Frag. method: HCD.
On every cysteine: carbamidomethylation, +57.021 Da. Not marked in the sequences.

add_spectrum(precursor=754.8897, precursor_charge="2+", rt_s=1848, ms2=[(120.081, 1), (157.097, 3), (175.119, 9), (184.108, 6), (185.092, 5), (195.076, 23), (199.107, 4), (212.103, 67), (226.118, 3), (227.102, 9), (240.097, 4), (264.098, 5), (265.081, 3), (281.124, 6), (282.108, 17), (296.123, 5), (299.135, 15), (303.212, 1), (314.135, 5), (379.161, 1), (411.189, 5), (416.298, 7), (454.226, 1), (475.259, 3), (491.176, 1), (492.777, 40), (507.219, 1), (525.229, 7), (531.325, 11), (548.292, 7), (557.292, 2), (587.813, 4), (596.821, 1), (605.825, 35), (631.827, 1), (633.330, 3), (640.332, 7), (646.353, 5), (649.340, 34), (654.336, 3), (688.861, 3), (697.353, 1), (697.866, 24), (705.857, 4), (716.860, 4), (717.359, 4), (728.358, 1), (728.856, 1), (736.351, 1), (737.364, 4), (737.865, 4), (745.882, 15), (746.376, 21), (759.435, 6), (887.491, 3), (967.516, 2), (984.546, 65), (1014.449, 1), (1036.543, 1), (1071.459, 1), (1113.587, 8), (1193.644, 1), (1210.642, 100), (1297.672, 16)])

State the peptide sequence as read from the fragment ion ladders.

The precursor appears at m/z 754.8897 with charge 2+; its neutral mass is 1507.765 Da.

y-ion series, C-terminus onward, starting at 19.018 (water plus a proton):
y1 175.119: +156.101 = R
y2 303.212: +128.093 = K
y3 416.298: +113.086 = L/I
y4 531.325: +115.027 = D
y5 646.353: +115.028 = D
y6 759.435: +113.082 = L/I
y7 887.491: +128.056 = Q
y8 984.546: +97.055 = P
y9 1113.587: +129.041 = E
y10 1210.642: +97.055 = P
y11 1297.672: +87.030 = S
End of the y ladder to MH+: 211.10 = a mass that would fit N + P

From the N-terminus, the b series, with one proton (1.007) as its origin:
b2 212.103: +211.096 = a mass that would fit N + P
b3 299.135: +87.032 = S
b5 525.229: +226.094 = a mass that would fit E + P

Together the steps give (211.096 Da)SPEPQLDDLKR, with each open stretch written as its mass. Each L may be isoleucine.

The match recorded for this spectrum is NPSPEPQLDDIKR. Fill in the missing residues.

NP weighs 211.096, for the gap of 211.096.
Total: 1507.763 Da calculated, 1507.765 Da from the precursor.

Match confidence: almost certain, 99%
Peaks accounted for: PS-28 internal (157.097); y1 (175.119); a2 (184.108); PS internal (185.092); b2-17 (195.076); PE-28 internal (199.107); b2 (212.103); PQ internal (226.118); PE internal (227.102); b3-18 (281.124); b3-17 (282.108); SPE-18 internal (296.123); b3 (299.135); y2 (303.212); SPE internal (314.135); b4-17 (379.161); PSPE internal (411.189); y3 (416.298); PQLD internal (454.226); y8(2+) (492.777); b5-18 (507.219); b5 (525.229); y4 (531.325); y9-18(2+) (548.292); y10-18(2+) (596.821); y10(2+) (605.825); y11-18(2+) (640.332); y5 (646.353); y11(2+) (649.340); y12-18(2+) (688.861); y12(2+) (697.866); prec-18(2+) (745.882); prec-17(2+) (746.376); y6 (759.435); y7 (887.491); y8-17 (967.516); y8 (984.546); y9 (1113.587); y10 (1210.642); y11 (1297.672)